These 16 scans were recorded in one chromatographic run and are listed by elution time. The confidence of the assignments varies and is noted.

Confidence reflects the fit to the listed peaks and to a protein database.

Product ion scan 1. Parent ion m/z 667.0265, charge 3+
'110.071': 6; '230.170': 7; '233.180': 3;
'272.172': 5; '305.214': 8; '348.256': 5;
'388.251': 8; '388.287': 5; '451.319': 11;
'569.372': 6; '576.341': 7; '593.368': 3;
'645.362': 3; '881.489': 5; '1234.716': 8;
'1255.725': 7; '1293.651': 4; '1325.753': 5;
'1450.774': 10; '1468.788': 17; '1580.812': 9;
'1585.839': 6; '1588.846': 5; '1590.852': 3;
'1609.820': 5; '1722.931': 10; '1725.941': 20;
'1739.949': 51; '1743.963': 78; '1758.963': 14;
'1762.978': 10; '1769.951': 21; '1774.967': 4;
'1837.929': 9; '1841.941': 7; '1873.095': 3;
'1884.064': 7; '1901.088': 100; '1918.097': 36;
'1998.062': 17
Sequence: (+304.21)-RDS(+79.97)EEK(+304.21)DK(+304.21)
How sure: good, 90%
Competing matches: none found
Modified residues: a TMTpro tag on the N-terminus, phosphorylation on S3, a TMTpro tag on K6 and a TMTpro tag on K8
Molecular formula: C63[13C]21H143N16[15N]6O30P
Bonds covered: 2 of 7
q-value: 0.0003
Measured neutral mass: 1998.058 Da
Peaks accounted for:
| m/z | ion |
|---|---|
| 305.214 | intact tag |
| 451.319 | y1+ |
| 576.341 | b2+ |
| 645.362 | b3-H3PO4+ |
| 1325.753 | y6-H3PO4+ |
| 1450.774 | b7-H3PO4+ |

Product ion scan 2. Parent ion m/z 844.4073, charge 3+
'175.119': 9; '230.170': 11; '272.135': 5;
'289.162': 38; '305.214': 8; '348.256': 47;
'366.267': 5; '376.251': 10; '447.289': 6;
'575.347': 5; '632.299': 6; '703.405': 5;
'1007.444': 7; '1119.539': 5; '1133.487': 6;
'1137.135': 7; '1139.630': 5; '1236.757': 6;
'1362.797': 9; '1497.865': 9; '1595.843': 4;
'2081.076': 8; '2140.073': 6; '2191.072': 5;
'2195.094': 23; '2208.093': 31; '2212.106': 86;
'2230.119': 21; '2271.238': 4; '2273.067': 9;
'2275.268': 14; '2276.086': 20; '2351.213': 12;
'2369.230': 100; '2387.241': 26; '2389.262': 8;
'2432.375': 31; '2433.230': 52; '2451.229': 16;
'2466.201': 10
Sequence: (+304.21)-AAQQTK(+304.21)GS(+79.97)YM(+15.99)EVEDNR
How sure: fair, 70%
Competing matches: (+304.21)-AAQQTK(+304.21)GSY(+79.97)M(+15.99)EVEDNR [speculative, 25%]
The fragments leave the site open.
From protein: Aquaporin-4 (Aqp4, P47863)
Measured neutral mass: 2530.200 Da
Peaks accounted for (first sequence):
| m/z | ion |
|---|---|
| 175.119 | y1+ |
| 272.135 | y2-NH3+ |
| 289.162 | y2+ |
| 305.214 | intact tag |
| 348.256 | a1+ |
| 376.251 | b1+ |
| 447.289 | b2+ |
| 575.347 | b3+ |
| 632.299 | y5+ |
| 703.405 | b4+ |
| 1007.444 | y8-CH4SO+ |
| 1236.757 | b6+ |
| 1362.797 | b8-H3PO4+ |

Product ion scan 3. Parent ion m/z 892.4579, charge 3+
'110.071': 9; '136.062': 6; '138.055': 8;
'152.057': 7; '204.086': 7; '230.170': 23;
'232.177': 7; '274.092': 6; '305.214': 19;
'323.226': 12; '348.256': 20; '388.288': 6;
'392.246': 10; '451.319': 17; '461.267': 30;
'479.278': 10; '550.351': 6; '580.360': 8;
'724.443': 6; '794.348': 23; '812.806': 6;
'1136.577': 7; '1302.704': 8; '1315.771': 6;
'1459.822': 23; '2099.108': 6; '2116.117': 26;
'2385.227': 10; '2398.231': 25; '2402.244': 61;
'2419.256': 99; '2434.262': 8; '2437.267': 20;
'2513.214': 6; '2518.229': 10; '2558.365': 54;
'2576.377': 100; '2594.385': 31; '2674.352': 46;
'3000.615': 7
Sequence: (+304.21)-SSPS(+79.97)TGSLDSGSESK(+304.21)EK(+304.21)
How sure: tentative, 50%
Competing matches: (+304.21)-SSPST(+79.97)GSLDSGSESK(+304.21)EK(+304.21) [speculative, 20%]; (+304.21)-SSPSTGS(+79.97)LDSGSESK(+304.21)EK(+304.21) [speculative, 10%]; (+304.21)-SS(+79.97)PSTGSLDSGSESK(+304.21)EK(+304.21) [speculative, 5%]
The fragments leave the site open.
From protein: Arf-GAP with coiled-coil, ANK repeat and PH domain-containing protein 2 (Acap2, Q5FVC7)
Measured neutral mass: 2674.352 Da
Peaks accounted for (first sequence):
| m/z | ion |
|---|---|
| 305.214 | intact tag |
| 392.246 | b1+ |
| 451.319 | y1+ |
| 461.267 | b2-H2O+ |
| 479.278 | b2+ |
| 550.351 | y4++ |
| 580.360 | y2+ |
| 1315.771 | y6+ |
| 1459.822 | y8+ |
| 2099.108 | y15-H3PO4+ |

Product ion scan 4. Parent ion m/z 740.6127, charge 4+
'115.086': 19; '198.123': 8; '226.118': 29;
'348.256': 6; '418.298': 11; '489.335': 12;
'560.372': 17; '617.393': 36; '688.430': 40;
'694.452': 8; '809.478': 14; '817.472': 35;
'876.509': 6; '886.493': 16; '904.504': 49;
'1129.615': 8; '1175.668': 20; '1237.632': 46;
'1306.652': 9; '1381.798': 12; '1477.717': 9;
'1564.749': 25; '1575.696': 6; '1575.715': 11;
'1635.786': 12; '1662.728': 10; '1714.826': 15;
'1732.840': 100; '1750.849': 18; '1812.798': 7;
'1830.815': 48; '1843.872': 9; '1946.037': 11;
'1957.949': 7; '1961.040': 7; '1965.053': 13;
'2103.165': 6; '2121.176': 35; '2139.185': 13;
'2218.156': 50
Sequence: (+304.21)-LAAGAESPQPASGNS(+79.97)PSEDDRSK(+304.21)
How sure: firm, 98%
Competing matches: none found
Modified residues: a TMTpro tag on the N-terminus, phosphorylation on S15 and a TMTpro tag on K23
Molecular formula: C107[13C]14H198N31[15N]4O48P
Bonds covered: 13 of 22
From protein: Protein kinase C epsilon type (Prkce, P09216)
Measured neutral mass: 2958.422 Da
Peaks accounted for:
| m/z | ion |
|---|---|
| 198.123 | internal-PQ-CO |
| 226.118 | internal-PQ |
| 418.298 | b1+ |
| 489.335 | b2+ |
| 560.372 | b3+ |
| 617.393 | b4+ |
| 688.430 | b5+ |
| 694.452 | y3+ |
| 809.478 | y4+ |
| 817.472 | b6+ |
| 876.509 | a7+ |
| 886.493 | b7-H2O+ |
| 904.504 | b7+ |
| 1129.615 | b9+ |
| 1237.632 | y8+ |
| 1306.652 | y9-H3PO4+ |
| 1477.717 | y11-H3PO4+ |
| 1564.749 | y12-H3PO4+ |
| 1575.696 | y11+ |
| 1635.786 | y13-H3PO4+ |
| 1662.728 | y12+ |
| 1732.840 | y14-H3PO4+ |
| 1812.798 | y14-H2O+ |
| 1830.815 | y14+ |
| 1957.949 | y16-H3PO4+ |

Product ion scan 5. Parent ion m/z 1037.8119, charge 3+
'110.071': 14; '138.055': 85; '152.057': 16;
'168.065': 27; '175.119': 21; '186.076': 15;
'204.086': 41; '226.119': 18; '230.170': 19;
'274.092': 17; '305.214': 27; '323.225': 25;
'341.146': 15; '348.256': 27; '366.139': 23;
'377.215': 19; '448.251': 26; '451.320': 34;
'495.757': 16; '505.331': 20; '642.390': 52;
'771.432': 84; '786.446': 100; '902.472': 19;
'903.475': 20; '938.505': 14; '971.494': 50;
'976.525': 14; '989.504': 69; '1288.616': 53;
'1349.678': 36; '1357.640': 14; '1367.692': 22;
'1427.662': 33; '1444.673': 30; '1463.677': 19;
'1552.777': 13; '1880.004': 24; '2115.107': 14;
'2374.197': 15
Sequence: (+304.21)-SLHEMSPSDSSPSPQDATS(+79.97)PQLATTR
How sure: fair, 75%
Competing matches: (+304.21)-SLHEMSPSDSSPSPQDAT(+79.97)SPQLATTR [speculative, 10%]
The fragments leave the site open.
From protein: TIAM Rac1 associated GEF 1 (Tiam1, A0ABK0LCY7)
Measured neutral mass: 3110.414 Da
Peaks accounted for (first sequence):
| m/z | ion |
|---|---|
| 110.071 | Imm-H |
| 175.119 | y1+ |
| 226.119 | internal-PQ |
| 305.214 | intact tag |
| 341.146 | internal-PQD |
| 377.215 | y3+ |
| 448.251 | y4+ |
| 505.331 | b2+ |
| 642.390 | b3+ |
| 771.432 | b4+ |
| 786.446 | y7+ |
| 902.472 | b5+ |
| 903.475 | b5+ 13C |
| 971.494 | b6-H2O+ |
| 989.504 | b6+ |
| 1288.616 | b9+ |
| 1357.640 | b10-H2O+ |
| 1367.692 | y13-H3PO4+ |
| 1444.673 | b11-H2O+ |

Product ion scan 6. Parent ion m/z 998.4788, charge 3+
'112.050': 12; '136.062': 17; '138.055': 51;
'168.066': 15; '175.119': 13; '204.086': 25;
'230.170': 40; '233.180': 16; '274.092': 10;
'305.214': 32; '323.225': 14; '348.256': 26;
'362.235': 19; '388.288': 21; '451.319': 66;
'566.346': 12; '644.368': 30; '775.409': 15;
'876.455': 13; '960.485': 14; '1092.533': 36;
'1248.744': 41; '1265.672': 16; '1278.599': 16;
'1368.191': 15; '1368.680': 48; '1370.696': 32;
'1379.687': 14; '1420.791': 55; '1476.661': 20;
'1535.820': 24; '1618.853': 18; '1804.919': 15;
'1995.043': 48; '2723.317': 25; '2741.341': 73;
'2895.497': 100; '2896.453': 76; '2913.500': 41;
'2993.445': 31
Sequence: (+304.21)-GPGQMTTNADT(+79.97)DGDSYK(+304.21)DK(+304.21)
How sure: tentative, 55%
Competing matches: (+304.21)-GPGQMTT(+79.97)NADTDGDSYK(+304.21)DK(+304.21) [speculative, 30%]
The fragments leave the site open.
From protein: Beta-adducin (Add2, Q05764)
Measured neutral mass: 2992.415 Da
Peaks accounted for (first sequence):
| m/z | ion |
|---|---|
| 305.214 | intact tag |
| 362.235 | b1+ |
| 451.319 | y1+ |
| 566.346 | y2+ |
| 644.368 | b4+ |
| 775.409 | b5+ |
| 876.455 | b6+ |
| 960.485 | b7-NH3+ |
| 1248.744 | y5+ |
| 1420.791 | y7+ |
| 1535.820 | y8+ |
| 1618.853 | y9-H3PO4+ |
| 1804.919 | y11-H3PO4+ |
| 2993.445 | prec+ |

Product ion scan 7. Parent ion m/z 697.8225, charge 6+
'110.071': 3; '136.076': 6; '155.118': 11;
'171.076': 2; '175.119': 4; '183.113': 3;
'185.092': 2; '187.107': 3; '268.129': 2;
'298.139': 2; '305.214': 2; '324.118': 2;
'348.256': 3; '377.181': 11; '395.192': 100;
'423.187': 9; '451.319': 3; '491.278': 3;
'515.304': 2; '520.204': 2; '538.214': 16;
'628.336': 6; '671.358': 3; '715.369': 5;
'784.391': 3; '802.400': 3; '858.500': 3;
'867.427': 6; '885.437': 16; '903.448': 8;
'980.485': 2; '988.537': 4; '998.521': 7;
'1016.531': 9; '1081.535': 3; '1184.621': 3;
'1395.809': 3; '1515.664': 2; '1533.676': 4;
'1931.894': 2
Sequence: (+304.21)-GEHSSTLPASTPSYTSGTSPTSLSSLEEDSDSS(+79.97)PSRR
How sure: tentative, 50%
Competing matches: (+304.21)-GEHSSTLPASTPSYTSGTSPTSLSSLEEDSDS(+79.97)SPSRR [speculative, 15%]
The fragments leave the site open.
Measured neutral mass: 4180.891 Da
Peaks accounted for (first sequence):
| m/z | ion |
|---|---|
| 110.071 | Imm-H |
| 136.076 | Imm-Y |
| 175.119 | y1+ |
| 305.214 | intact tag |
| 491.278 | b2+ |
| 515.304 | y4+ |
| 628.336 | b3+ |
| 671.358 | y6-H3PO4+ |
| 715.369 | b4+ |
| 784.391 | b5-H2O+ |
| 802.400 | b5+ |
| 885.437 | b6-H2O+ |
| 903.448 | b6+ |
| 988.537 | a7+ |
| 998.521 | b7-H2O+ |
| 1016.531 | b7+ |
| 1184.621 | b9+ |
| 1533.676 | y14-H3PO4+ |
| 1931.894 | y18-H3PO4+ |

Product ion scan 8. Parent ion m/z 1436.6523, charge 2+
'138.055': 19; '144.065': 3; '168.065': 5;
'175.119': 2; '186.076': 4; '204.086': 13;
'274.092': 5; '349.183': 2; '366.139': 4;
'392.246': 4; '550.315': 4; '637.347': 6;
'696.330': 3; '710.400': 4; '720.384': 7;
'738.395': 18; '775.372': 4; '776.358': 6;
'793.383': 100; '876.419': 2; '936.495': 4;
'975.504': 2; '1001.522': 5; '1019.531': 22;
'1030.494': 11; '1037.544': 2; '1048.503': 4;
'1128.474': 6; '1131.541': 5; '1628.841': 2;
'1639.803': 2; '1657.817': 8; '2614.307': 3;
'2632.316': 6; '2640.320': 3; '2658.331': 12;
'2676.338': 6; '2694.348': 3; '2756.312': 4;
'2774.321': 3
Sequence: (+304.21)-SGTSTPTT(+79.97)PGSTAITPGT(+79.97)PPSYSSR
How sure: tentative, 60%
Competing matches: (+304.21)-SGTSTPTTPGS(+79.97)TAITPGT(+79.97)PPSYSSR [speculative, 20%]; (+304.21)-SGTSTPTTPGST(+79.97)AITPGT(+79.97)PPSYSSR [speculative, 10%]
The fragments leave the site open.
From protein: Microtubule-associated protein 2 (Map2, P15146)
Measured neutral mass: 2871.290 Da
Peaks accounted for (first sequence):
| m/z | ion |
|---|---|
| 175.119 | y1+ |
| 349.183 | y3+ |
| 392.246 | b1+ |
| 550.315 | b3+ |
| 637.347 | b4+ |
| 696.330 | y6+ |
| 710.400 | a5+ |
| 720.384 | b5-H2O+ |
| 738.395 | b5+ |
| 775.372 | y7-H2O+ |
| 776.358 | y7-NH3+ |
| 793.383 | y7+ |
| 876.419 | y8-H3PO4+ |
| 936.495 | b7+ |
| 1019.531 | b8-H3PO4+ |
| 1030.494 | y10-H3PO4+ |
| 1128.474 | y10+ |
| 1131.541 | y11-H3PO4+ |
| 1657.817 | y17-H3PO4+ |

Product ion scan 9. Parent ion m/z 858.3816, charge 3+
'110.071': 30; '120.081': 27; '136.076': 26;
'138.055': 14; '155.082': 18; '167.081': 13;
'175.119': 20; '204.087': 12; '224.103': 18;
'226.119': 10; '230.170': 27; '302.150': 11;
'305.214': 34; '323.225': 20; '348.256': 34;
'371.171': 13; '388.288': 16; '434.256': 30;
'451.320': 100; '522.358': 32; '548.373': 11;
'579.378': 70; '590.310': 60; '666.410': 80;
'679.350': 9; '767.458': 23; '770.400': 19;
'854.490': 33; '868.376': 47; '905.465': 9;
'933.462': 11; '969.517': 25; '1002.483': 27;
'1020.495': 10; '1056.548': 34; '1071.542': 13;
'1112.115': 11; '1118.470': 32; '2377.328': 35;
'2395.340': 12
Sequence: (+304.21)-ESS(+79.97)PTYS(+79.97)PGFSDSTSGAK(+304.21)
How sure: tentative, 60%
Competing matches: (+304.21)-ES(+79.97)SPTYS(+79.97)PGFSDSTSGAK(+304.21) [speculative, 15%]; (+304.21)-ESS(+79.97)PT(+79.97)YSPGFSDSTSGAK(+304.21) [speculative, 15%]
The fragments leave the site open.
From protein: Microtubule-associated protein 1B (Map1b, P15205)
Measured neutral mass: 2572.123 Da
Peaks accounted for (first sequence):
| m/z | ion |
|---|---|
| 120.081 | Imm-F |
| 136.076 | Imm-Y |
| 155.082 | internal-PG |
| 302.150 | internal-PGF |
| 305.214 | intact tag |
| 434.256 | b1+ |
| 451.320 | y1+ |
| 522.358 | y2+ |
| 579.378 | y3+ |
| 590.310 | b3-H3PO4+ |
| 666.410 | y4+ |
| 679.350 | y11++ |
| 767.458 | y5+ |
| 854.490 | y6+ |
| 868.376 | b5-H2O+ |
| 969.517 | y7+ |
| 1056.548 | y8+ |
| 1118.470 | b7-H3PO4+ |

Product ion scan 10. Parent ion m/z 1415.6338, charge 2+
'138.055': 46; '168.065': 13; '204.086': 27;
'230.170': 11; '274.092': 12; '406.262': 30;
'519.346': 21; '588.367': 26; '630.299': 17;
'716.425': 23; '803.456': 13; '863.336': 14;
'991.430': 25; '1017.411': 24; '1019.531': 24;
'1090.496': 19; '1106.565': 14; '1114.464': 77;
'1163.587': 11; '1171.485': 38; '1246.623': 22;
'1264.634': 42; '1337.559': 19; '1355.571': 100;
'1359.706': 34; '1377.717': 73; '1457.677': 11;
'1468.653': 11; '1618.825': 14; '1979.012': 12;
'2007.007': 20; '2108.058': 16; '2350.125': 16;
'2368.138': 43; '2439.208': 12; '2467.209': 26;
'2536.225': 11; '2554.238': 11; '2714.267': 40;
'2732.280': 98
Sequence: (+304.21)-TLS(+79.97)QSSESGTLPSGPPGHTMEVSC(+57.02)
How sure: fair, 75%
Competing matches: (+304.21)-TLSQS(+79.97)SESGTLPSGPPGHTMEVSC(+57.02) [speculative, 15%]; (+304.21)-TLSQSS(+79.97)ESGTLPSGPPGHTMEVSC(+57.02) [speculative, 5%]
The fragments leave the site open.
From protein: Protein NDRG2 (Ndrg2, Q8VBU2)
Measured neutral mass: 2829.253 Da
Peaks accounted for (first sequence):
| m/z | ion |
|---|---|
| 406.262 | b1+ |
| 519.346 | b2+ |
| 588.367 | b3-H3PO4+ |
| 716.425 | b4-H3PO4+ |
| 803.456 | b5-H3PO4+ |
| 863.336 | y7+ |
| 1017.411 | y9+ |
| 1019.531 | b7-H3PO4+ |
| 1106.565 | b8-H3PO4+ |
| 1114.464 | y10+ |
| 1163.587 | b9-H3PO4+ |
| 1171.485 | y11+ |
| 1264.634 | b10-H3PO4+ |
| 1337.559 | y13-H2O+ |
| 1355.571 | y13+ |
| 1377.717 | b11-H3PO4+ |
| 1457.677 | b11-H2O+ |
| 1468.653 | y14+ |
| 1618.825 | b14-H3PO4+ |
| 2007.007 | b18-H3PO4+ |
| 2108.058 | b19-H3PO4+ |
| 2368.138 | b21-H3PO4+ |
| 2467.209 | b22-H3PO4+ |
| 2554.238 | b23-H3PO4+ |

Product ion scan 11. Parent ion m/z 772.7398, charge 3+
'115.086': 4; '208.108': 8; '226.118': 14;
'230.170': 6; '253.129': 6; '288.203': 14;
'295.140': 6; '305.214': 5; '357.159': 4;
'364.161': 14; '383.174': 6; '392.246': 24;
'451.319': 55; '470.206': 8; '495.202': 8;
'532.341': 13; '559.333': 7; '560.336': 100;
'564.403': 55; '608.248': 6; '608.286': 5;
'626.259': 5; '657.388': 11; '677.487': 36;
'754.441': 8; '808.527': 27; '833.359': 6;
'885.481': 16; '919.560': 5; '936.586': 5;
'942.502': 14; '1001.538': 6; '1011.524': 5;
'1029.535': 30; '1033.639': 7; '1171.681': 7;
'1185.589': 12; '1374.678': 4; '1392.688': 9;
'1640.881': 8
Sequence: (+304.21)-SPAPPMGSSS(+79.97)PQMLIK(+304.21)
How sure: fair, 80%
Competing matches: (+304.21)-SPAPPMGSS(+79.97)SPQMLIK(+304.21) [speculative, 20%]
The fragments leave the site open.
From protein: MICAL-like protein 1 (Micall1, D3ZQL6)
Measured neutral mass: 2315.198 Da
Peaks accounted for (first sequence):
| m/z | ion |
|---|---|
| 226.118 | internal-PQ |
| 305.214 | intact tag |
| 357.159 | internal-PQM |
| 383.174 | internal-PPMG |
| 392.246 | b1+ |
| 451.319 | y1+ |
| 470.206 | internal-PPMGS |
| 532.341 | a3+ |
| 560.336 | b3+ |
| 564.403 | y2+ |
| 657.388 | b4+ |
| 677.487 | y3+ |
| 754.441 | b5+ |
| 808.527 | y4+ |
| 885.481 | b6+ |
| 919.560 | y5-NH3+ |
| 936.586 | y5+ |
| 942.502 | b7+ |
| 1001.538 | a8+ |
| 1011.524 | b8-H2O+ |
| 1029.535 | b8+ |
| 1033.639 | y6+ |
| 1185.589 | b10-H3PO4+ |

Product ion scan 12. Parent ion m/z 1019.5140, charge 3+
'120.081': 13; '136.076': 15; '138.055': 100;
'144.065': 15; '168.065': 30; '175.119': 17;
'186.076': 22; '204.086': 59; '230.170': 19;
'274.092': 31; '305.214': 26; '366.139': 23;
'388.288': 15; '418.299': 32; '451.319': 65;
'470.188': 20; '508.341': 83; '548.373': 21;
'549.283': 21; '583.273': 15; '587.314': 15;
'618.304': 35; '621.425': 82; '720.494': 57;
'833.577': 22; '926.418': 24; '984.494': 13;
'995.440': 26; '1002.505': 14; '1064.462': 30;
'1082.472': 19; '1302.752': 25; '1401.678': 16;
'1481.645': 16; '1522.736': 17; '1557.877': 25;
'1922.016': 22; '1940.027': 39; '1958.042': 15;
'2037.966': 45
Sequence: (+304.21)-EDS(+79.97)PLSSPSSQPGTPDEQLVLGK(+304.21)
How sure: firm, 99%
Competing matches: none found
Modified residues: a TMTpro tag on the N-terminus, phosphorylation on S3 and a TMTpro tag on K23
Molecular formula: C116[13C]14H213N28[15N]4O49P
Bonds covered: 9 of 22
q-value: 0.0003
From protein: Ermin (Ermn, Q5RJL0)
Measured neutral mass: 3055.520 Da
Peaks accounted for:
| m/z | ion |
|---|---|
| 305.214 | intact tag |
| 451.319 | y1+ |
| 470.188 | internal-PDEQ |
| 508.341 | y2+ |
| 549.283 | b2+ |
| 583.273 | internal-PDEQL |
| 618.304 | b3-H3PO4+ |
| 621.425 | y3+ |
| 720.494 | y4+ |
| 833.577 | y5+ |
| 926.418 | b5+ |
| 995.440 | b6-H2O+ |
| 1002.505 | b7-H3PO4+ |
| 1082.472 | b7-H2O+ |
| 1302.752 | y9+ |
| 1401.678 | b11-H3PO4+ |
| 1481.645 | b11-H2O+ |
| 1557.877 | y12+ |
| 1940.027 | y16-NH3+ |

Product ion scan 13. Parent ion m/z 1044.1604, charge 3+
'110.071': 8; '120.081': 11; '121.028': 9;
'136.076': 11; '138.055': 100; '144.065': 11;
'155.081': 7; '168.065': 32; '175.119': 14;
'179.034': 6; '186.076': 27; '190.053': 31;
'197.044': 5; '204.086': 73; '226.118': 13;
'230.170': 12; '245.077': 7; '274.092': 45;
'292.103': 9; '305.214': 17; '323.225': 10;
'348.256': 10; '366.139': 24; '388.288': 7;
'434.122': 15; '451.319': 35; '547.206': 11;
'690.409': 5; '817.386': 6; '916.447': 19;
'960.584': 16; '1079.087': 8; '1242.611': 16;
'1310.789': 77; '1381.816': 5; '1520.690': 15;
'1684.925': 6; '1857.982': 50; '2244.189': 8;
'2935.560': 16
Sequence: (+42.01)-M(+15.99)EDIDQSSLVSSSTDS(+79.97)PPRPPPAFK(+304.21)
How sure: good, 85%
Competing matches: none found
Modified residues: acetylation on the N-terminus, oxidation on M1, phosphorylation on S16 and a TMTpro tag on K25
Molecular formula: C125[13C]7H210N31[15N]2O50PS
Bonds covered: 6 of 24
From protein: Reticulon-4 (Rtn4, Q9JK11)
Measured neutral mass: 3129.459 Da
Peaks accounted for:
| m/z | ion |
|---|---|
| 120.081 | Imm-F |
| 190.053 | b1+ |
| 305.214 | intact tag |
| 434.122 | b3+ |
| 451.319 | y1+ |
| 547.206 | b4+ |
| 690.409 | y10-H3PO4++ |
| 960.584 | y6+ |
| 1310.789 | y9+ |

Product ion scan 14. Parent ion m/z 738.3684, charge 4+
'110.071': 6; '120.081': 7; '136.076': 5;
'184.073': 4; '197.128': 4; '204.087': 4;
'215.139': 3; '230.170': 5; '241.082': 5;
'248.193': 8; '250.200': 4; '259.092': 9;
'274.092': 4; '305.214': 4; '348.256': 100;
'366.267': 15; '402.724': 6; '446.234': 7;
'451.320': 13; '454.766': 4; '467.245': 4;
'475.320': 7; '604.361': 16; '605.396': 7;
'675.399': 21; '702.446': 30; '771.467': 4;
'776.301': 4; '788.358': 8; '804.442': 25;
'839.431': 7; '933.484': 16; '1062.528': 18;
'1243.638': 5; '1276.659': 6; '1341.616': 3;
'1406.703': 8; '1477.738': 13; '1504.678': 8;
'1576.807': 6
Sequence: (+304.21)-AVEAEEELTVAYGYDHS(+79.97)PPGK(+304.21)
How sure: good, 90%
Competing matches: none found
Modified residues: a TMTpro tag on the N-terminus, phosphorylation on S17 and a TMTpro tag on K21
Molecular formula: C116[13C]14H199N26[15N]4O45P
Bonds covered: 13 of 20
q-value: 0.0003
From protein: Histone-lysine N-methyltransferase SETD7 (Setd7, A0A8I6A0F7)
Measured neutral mass: 2949.444 Da
Peaks accounted for:
| m/z | ion |
|---|---|
| 110.071 | Imm-H |
| 136.076 | Imm-Y |
| 197.128 | internal-LT-H2O |
| 215.139 | internal-LT |
| 241.082 | internal-EE-H2O |
| 259.092 | internal-EE |
| 305.214 | intact tag |
| 348.256 | a1+ |
| 451.320 | y1+ |
| 454.766 | y6-H3PO4++ |
| 475.320 | b2+ |
| 604.361 | b3+ |
| 605.396 | y3+ |
| 675.399 | b4+ |
| 702.446 | y4+ |
| 771.467 | y5-H3PO4+ |
| 788.358 | y11++ |
| 804.442 | b5+ |
| 839.431 | y13-H3PO4++ |
| 933.484 | b6+ |
| 1062.528 | b7+ |
| 1243.638 | y9-H3PO4+ |
| 1276.659 | b9+ |
| 1341.616 | y9+ |
| 1406.703 | y10-H3PO4+ |
| 1477.738 | y11-H3PO4+ |
| 1504.678 | y10+ |
| 1576.807 | y12-H3PO4+ |

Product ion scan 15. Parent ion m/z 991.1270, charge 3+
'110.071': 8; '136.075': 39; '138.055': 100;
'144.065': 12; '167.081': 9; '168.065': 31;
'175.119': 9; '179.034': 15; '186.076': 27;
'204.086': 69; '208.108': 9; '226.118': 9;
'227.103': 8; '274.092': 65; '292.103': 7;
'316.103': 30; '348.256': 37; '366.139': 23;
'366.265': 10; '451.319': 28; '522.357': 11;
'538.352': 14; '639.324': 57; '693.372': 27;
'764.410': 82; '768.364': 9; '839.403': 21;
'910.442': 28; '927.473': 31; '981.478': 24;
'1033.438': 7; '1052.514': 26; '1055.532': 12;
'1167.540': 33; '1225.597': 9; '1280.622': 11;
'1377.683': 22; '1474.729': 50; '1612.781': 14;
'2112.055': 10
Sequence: (+304.21)-ESTAAYQTSSS(+79.97)PPIDAAAAEPYGFR
How sure: fair, 65%
Competing matches: (+304.21)-ESTAAYQTS(+79.97)SSPPIDAAAAEPYGFR [speculative, 15%]; (+304.21)-ESTAAYQT(+79.97)SSSPPIDAAAAEPYGFR [speculative, 10%]; (+304.21)-ESTAAYQTSS(+79.97)SPPIDAAAAEPYGFR [speculative, 5%]
The fragments leave the site open.
From protein: Microtubule-associated protein 1B (Map1b, P15205)
Measured neutral mass: 2970.359 Da
Peaks accounted for (first sequence):
| m/z | ion |
|---|---|
| 136.075 | Imm-Y |
| 175.119 | y1+ |
| 227.103 | internal-EP |
| 639.324 | y5+ |
| 693.372 | b4+ |
| 764.410 | b5+ |
| 768.364 | y6+ |
| 839.403 | y7+ |
| 910.442 | y8+ |
| 927.473 | b6+ |
| 981.478 | y9+ |
| 1052.514 | y10+ |
| 1055.532 | b7+ |
| 1167.540 | y11+ |
| 1225.597 | b9-H2O+ |
| 1280.622 | y12+ |
| 1377.683 | y13+ |
| 1474.729 | y14+ |

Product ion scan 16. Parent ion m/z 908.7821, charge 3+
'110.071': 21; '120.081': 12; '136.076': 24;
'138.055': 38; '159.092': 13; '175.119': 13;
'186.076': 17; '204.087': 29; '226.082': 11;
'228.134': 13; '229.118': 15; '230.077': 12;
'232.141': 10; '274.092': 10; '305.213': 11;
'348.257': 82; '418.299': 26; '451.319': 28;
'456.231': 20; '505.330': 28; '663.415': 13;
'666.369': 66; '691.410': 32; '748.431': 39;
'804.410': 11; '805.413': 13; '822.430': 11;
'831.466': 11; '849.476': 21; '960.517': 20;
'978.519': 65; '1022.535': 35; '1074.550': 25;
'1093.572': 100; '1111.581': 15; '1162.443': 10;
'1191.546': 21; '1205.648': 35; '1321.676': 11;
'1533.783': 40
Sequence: (+304.21)-LSWGTENLDNVALSSS(+79.97)PIHSGR
How sure: fair, 80%
Competing matches: (+304.21)-LSWGTENLDNVALSS(+79.97)SPIHSGR [speculative, 15%]
The fragments leave the site open.
From protein: Ankyrin 2 (Ank2, F1M9N9)
Measured neutral mass: 2723.324 Da
Peaks accounted for (first sequence):
| m/z | ion |
|---|---|
| 110.071 | Imm-H |
| 159.092 | Imm-W |
| 175.119 | y1+ |
| 228.134 | internal-NL |
| 229.118 | internal-LD |
| 230.077 | internal-DN |
| 232.141 | y2+ |
| 305.213 | intact tag |
| 418.299 | b1+ |
| 456.231 | y4+ |
| 505.330 | b2+ |
| 663.415 | a3+ |
| 666.369 | y6+ |
| 691.410 | b3+ |
| 748.431 | b4+ |
| 831.466 | b5-H2O+ |
| 849.476 | b5+ |
| 960.517 | b6-H2O+ |
| 978.519 | b6+ |
| 1022.535 | y10-H3PO4+ |
| 1074.550 | b7-H2O+ |
| 1093.572 | y11-H3PO4+ |
| 1191.546 | y11+ |
| 1205.648 | b8+ |
| 1533.783 | b11+ |

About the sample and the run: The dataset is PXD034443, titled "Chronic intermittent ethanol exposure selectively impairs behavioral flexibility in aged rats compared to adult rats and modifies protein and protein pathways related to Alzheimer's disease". Source species: Rattus norvegicus. Experimental condition: material: hippocampus; time: aged (70 weeks old at start); extract: phosphopeptide enrichment; tmt mix: ethanol gavage and water gavage rats; fraction: 5. Digestion of the proteins employed trypsin. Measurements were performed with Q Exactive HF as the instrument.